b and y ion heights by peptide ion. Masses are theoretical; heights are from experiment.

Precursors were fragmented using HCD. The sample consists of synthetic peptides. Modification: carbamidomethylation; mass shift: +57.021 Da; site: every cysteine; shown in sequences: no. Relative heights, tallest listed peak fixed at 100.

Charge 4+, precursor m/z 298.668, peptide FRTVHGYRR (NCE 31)
175.119 54 y1
230.126 31 y5(3+)
247.645 6 y3(2+)
276.156 100 y4(2+)
304.177 42 b2
344.686 87 y5(2+)
348.865 14 y8(3+)
394.220 10 y6(2+)
405.224 37 b3
444.744 6 y7(2+)
494.283 3 y3
504.293 13 b4
509.272 4 b8(2+)
551.305 12 y4

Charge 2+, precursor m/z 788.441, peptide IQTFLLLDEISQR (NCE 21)
175.119 12 y1
242.150 97 b2
303.178 16 y2
343.198 34 b3
390.210 66 y3
490.266 22 b4
503.294 19 y4
603.350 47 b5
632.336 25 y5
667.869 9 y11(2+)
716.434 47 b6
731.899 16 y12(2+)
747.363 94 y6
829.518 28 b7
860.447 100 y7
944.545 9 b8
973.531 84 y8
1073.588 12 b9
1086.615 41 y9
1186.672 16 b10
1233.684 28 y10
1273.704 3 b11
1334.731 88 y11

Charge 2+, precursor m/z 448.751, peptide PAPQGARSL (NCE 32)
169.097 23 b2
219.134 1 y2
316.180 2 y6(2+)
364.706 100 y7(2+)
375.235 1 y3
400.225 4 y8(2+)
446.272 3 y4
503.294 59 y5
631.352 53 y6
728.405 97 y7
799.442 19 y8

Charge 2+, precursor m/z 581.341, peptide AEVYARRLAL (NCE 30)
132.102 5 y1
201.087 39 b2
203.139 7 y2
300.155 16 b3
423.733 16 b7(2+)
472.324 5 y4
480.275 9 b8(2+)
481.301 100 y8(2+)
515.793 14 b9(2+)
690.357 5 b6
862.526 2 y7

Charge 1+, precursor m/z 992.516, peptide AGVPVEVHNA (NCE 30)
204.098 7 y2
228.134 4 b3
325.187 5 b4
341.157 100 y3
424.255 6 b5
440.225 23 y4
553.298 31 b6
569.268 15 y5
652.366 17 b7
765.389 48 y7
789.425 29 b8
864.457 2 y8
903.468 14 b9
921.479 4 y9

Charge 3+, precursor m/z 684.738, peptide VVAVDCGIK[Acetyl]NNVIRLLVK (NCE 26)
199.144 16 b2
246.181 1 y2
270.181 9 b3
619.901 2 y10(2+)
704.954 4 y12(2+)
784.969 11 y13(2+)
842.482 33 y14(2+)
892.017 21 y15(2+)
927.535 100 y16(2+)
977.069 8 y17(2+)

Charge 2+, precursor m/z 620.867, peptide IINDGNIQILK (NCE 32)
147.113 16 y1
227.175 39 b2
260.197 18 y2
341.218 4 b3
373.281 13 y3
456.245 6 b4
501.340 19 y4
564.325 2 y10(2+)
614.424 8 y5
627.310 3 b6
728.466 4 y6
740.394 2 b7
785.488 29 y7
868.452 6 b8
900.515 29 y8
981.536 2 b9
1014.558 100 y9
1127.642 12 y10

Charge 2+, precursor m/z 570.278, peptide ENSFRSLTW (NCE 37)
205.097 100 y1
244.093 8 b2
306.145 37 y2
634.294 6 b5
662.362 10 y5
721.326 10 b6
809.430 20 y6
834.410 14 b7
896.462 37 y7
935.458 16 b8
1010.505 8 y8

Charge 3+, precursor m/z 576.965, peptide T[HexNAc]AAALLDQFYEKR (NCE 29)
175.119 26 y1
303.214 30 y2
432.257 9 y3
493.241 8 y7(2+)
549.783 24 y8(2+)
595.320 17 y4
606.325 34 y9(2+)
641.843 56 y10(2+)
677.362 100 y11(2+)
712.880 25 y12(2+)
742.388 29 y5
870.447 45 y6
985.474 98 y7
1098.558 96 y8
1211.642 46 y9
1282.679 19 y10
1353.716 14 y11

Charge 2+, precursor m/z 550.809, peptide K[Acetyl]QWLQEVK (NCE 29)
147.113 31 y1
246.181 25 y2
299.171 54 b2
375.224 8 y3
428.222 3 b6(2+)
485.251 24 b3
503.282 14 y4
598.335 6 b4
616.366 27 y5
726.393 3 b5
802.446 100 y6
855.436 7 b6
930.504 18 y7
954.504 2 b7

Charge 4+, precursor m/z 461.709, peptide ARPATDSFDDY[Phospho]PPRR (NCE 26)
175.119 9 y1
228.146 9 b2
263.166 25 y4(2+)
382.497 11 y8(3+)
384.681 22 y5(2+)
396.235 15 b4
442.195 20 y6(2+)
497.283 5 b5
499.708 100 y7(2+)
525.326 13 y4
573.242 28 y8(2+)
612.310 35 b6
616.758 21 y9(2+)
674.272 12 y10(2+)
699.342 21 b7